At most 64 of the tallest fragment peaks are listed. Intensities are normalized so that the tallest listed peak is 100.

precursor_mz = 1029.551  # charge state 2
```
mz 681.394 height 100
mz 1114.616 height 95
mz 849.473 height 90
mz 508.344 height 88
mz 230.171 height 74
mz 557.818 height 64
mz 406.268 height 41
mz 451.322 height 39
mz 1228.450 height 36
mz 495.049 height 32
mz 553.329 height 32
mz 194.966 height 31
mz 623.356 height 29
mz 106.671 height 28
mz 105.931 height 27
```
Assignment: (+304.21)-TFQPGSWTPEDGK(+304.21)
Probability correct: 0.99
PTMs: a TMTpro tag on the N-terminus and a TMTpro tag on K13 | Calculated mass: 2057.0715 Da | Explained intensity: 52% | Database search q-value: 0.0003 | Protein: NADH dehydrogenase [ubiquinone] 1 alpha subcomplex assembly factor 2 (Ndufaf2, Q59J78) | Stretches of unproven order: P4-T8, P9-E10
Fragment matches: b_1 at 406.268; y_1 at 451.322; y_2 at 508.344; b_2 at 553.329; y_3 at 623.356; b_3 at 681.394; y_5 at 849.473

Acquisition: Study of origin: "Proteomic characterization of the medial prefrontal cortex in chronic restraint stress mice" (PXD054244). The sample comes from Mus musculus. Sample details: material: medial prefrontal cortex. For digestion, trypsin was used. Instrument: Orbitrap Fusion Lumos.